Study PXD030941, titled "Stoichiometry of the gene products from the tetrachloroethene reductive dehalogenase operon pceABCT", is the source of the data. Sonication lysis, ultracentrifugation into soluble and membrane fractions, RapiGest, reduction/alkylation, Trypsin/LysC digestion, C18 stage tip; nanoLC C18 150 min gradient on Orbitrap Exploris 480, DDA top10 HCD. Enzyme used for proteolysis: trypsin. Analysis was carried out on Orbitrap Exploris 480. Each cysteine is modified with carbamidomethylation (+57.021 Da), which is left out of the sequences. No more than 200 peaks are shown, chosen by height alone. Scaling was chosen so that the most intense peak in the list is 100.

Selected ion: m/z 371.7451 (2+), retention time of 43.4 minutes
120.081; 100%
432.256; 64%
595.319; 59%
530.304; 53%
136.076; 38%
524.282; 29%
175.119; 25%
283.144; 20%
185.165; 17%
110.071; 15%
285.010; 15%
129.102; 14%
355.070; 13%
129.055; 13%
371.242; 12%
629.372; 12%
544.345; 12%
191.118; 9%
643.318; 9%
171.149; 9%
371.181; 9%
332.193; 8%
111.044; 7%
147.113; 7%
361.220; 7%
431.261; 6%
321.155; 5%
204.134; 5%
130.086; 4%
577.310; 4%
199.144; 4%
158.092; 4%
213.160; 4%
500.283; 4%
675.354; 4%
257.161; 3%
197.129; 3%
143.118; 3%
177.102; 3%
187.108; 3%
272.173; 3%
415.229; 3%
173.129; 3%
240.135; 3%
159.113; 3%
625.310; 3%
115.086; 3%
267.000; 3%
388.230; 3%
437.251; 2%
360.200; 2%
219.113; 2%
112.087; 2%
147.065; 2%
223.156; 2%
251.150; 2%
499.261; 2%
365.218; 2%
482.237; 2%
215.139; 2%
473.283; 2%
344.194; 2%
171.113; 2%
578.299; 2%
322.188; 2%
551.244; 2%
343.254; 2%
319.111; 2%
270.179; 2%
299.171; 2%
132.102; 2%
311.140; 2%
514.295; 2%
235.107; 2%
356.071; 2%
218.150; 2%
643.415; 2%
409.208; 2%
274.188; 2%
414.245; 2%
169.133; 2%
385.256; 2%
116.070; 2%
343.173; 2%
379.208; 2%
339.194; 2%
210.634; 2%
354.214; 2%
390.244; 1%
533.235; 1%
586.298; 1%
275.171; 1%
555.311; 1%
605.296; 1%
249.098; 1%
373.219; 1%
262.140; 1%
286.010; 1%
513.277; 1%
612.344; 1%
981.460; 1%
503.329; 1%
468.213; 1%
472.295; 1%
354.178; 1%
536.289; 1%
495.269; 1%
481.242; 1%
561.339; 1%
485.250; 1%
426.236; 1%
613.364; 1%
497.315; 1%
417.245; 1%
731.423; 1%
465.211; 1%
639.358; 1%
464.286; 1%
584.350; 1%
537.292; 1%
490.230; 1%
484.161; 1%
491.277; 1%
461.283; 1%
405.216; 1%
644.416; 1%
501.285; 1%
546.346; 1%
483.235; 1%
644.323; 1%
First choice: VVIVGAGK (confidence 90%)
Modifications: none
Chemical formula: C34H63N9O9
Mass error: +1.0 ppm
Explained intensity: 10%
Neutral mass: 741.476 Da
Order taken from the database: none
Identified fragments: y1-H2O 129.102, y1-NH3 130.086, y1 147.113, a2 171.149, y2-NH3 187.108, b2 199.144, y2 204.134, y3-H2O 257.161, y3 275.171, y4 332.193, y5 431.261, y6 544.345, y7 643.415, y7 13C 644.416
Further peaks fit a co-eluting peptide: KKPM(+15.99)IDLPR/3 at m/z 371.89, with y1 175.119, y2 272.173, y3 385.256, y4 500.283, b4 501.285, y5 613.364